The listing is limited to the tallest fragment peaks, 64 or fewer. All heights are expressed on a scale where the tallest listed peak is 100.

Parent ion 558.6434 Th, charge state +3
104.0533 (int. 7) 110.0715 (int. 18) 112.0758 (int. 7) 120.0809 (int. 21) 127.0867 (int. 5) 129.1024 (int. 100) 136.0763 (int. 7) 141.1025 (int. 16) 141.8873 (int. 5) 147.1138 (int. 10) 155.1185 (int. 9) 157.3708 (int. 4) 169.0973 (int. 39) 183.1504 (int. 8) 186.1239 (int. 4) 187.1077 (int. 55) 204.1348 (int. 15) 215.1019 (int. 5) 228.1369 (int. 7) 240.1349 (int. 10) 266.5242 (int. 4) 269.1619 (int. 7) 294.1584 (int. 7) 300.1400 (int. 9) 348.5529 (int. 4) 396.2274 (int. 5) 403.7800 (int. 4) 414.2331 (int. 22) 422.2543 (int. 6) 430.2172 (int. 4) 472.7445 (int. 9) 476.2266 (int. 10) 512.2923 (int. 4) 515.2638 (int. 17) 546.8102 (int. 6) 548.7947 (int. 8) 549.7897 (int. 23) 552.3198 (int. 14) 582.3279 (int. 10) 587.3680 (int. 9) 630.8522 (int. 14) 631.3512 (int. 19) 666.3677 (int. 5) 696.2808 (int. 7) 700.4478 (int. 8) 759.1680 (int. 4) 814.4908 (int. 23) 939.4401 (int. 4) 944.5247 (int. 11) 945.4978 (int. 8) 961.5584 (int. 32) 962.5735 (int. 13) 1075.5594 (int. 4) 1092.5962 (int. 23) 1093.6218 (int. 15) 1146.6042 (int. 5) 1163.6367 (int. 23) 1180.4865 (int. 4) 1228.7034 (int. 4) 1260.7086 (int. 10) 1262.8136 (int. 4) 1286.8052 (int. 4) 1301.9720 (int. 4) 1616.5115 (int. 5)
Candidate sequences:
- DVKAPAMFNIRNIGK [99%]
Formula: C74H124N22O20S
Mass error: +0.0 ppm
Protein: Small ribosomal subunit protein eS1 (RPS3A, P61247)
Protein positions: 32-46
Species: Homo sapiens
Order not fixed by the main ion series: D1-V2, R11-I13
Peak labels: 104.0533: imm(M); 120.0809: imm(F); 129.1024: y1-H2O; 141.1025: internal-AP-CO; 147.1138: y1; 169.0973: internal-AP; 186.1239: y2-H2O; 187.1077: a2; 204.1348: y2; 215.1019: b2; 228.1369: internal-NI; 240.1349: internal-APA; 300.1400: internal-PAM; 396.2274: b4-H2O; 414.2331: b4; 546.8102: y9²⁺; 582.3279: b6; 587.3680: y5; 630.8522: y11²⁺; 631.3512: y11²⁺ isotope; 666.3677: y12²⁺; 700.4478: y6; 814.4908: y7; 944.5247: y8-NH3; 961.5584: y8; 1075.5594: y9-NH3; 1092.5962: y9; 1146.6042: y10-NH3; 1163.6367: y10; 1260.7086: y11

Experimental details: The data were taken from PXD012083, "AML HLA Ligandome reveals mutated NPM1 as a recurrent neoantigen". Sample source (organism): Homo sapiens. Sample details: material: peripheral blood mononuclear cells; clinical group: acute myeloid leukemia; extract: HLA-bound peptides (immunoprecipitation). No protease digestion was performed before the peptides were measured. Which fragmentation method? HCD.